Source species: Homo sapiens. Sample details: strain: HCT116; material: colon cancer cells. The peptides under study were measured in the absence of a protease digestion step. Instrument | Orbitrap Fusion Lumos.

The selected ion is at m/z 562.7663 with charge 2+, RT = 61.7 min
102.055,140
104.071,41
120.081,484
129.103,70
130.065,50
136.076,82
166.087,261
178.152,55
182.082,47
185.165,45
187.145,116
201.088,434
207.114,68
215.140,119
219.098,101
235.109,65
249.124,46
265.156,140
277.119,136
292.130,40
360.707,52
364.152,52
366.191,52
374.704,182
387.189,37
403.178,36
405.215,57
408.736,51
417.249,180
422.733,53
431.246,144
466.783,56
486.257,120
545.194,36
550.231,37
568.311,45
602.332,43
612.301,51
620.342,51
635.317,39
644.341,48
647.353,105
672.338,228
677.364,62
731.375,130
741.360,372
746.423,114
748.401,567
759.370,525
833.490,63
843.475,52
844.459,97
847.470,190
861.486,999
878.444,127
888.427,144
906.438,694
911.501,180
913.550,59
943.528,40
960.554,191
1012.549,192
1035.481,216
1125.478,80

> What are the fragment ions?
102.06 is imm(E), 120.08 is imm(F), 201.09 is y2-H2O, 219.10 is y2, 364.15 is int SFE, 387.19 is b3, 486.26 is b4, 550.23 is int WSFE, 644.34 is a5, 672.34 is b5, 731.38 is a6, 741.36 is b6-H2O, 759.37 is b6, 878.44 is a7, 888.43 is b7-H2O, 906.44 is b7, 1035.48 is b8

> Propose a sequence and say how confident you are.
* KEEVWSFEA (prob. 99%)

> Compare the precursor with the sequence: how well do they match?
Error in ppm: -0.5 (calculated m/z 562.7666).

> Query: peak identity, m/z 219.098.
At m/z 219.098 the ion is y2, which denotes the last 2 residues (EA), charge 1+.

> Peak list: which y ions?
y2.

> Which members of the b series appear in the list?
b3, b4, b5, b6, b7 and b8.